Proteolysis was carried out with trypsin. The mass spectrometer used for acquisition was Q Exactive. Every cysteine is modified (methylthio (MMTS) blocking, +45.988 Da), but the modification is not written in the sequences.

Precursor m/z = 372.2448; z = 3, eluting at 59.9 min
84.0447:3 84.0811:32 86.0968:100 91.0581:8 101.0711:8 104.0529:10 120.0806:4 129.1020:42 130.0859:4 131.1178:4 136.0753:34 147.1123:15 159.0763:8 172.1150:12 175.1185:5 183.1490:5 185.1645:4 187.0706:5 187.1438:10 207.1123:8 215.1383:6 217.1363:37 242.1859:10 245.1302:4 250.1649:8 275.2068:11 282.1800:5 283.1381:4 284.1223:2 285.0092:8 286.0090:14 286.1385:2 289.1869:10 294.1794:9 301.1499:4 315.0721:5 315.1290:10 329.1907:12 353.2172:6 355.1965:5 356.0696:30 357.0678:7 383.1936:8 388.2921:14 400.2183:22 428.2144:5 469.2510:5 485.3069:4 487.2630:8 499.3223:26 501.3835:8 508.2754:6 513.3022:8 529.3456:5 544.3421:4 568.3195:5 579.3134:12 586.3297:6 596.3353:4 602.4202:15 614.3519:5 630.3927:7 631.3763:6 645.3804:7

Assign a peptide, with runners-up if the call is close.
KGDVITILKK, 99%

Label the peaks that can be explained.
y1 147.1123
y2 275.2068
y3 388.2921
y5 602.4202
b3 301.1499
b4 400.2183
b5 513.3022
b6 614.3519
y1-H2O 129.1020
y1-NH3 130.0859
y9-NH3(2+) 485.3069
b3-H2O 283.1381
b3-NH3 284.1223
b4-NH3 383.1936
b6-H2O 596.3353
immonium K-NH3 84.0811
immonium L/I 86.0968

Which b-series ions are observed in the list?
b3, b4, b5 and b6.

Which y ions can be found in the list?
y1, y2, y3 and y5.

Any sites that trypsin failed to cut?
Count: 2. Location: after K1 and K9.

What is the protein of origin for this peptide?
LAS seventeen-binding protein 3 (LSB3, P43603), residues 423 to 432; the same sequence is also encoded elsewhere (other genes: 1).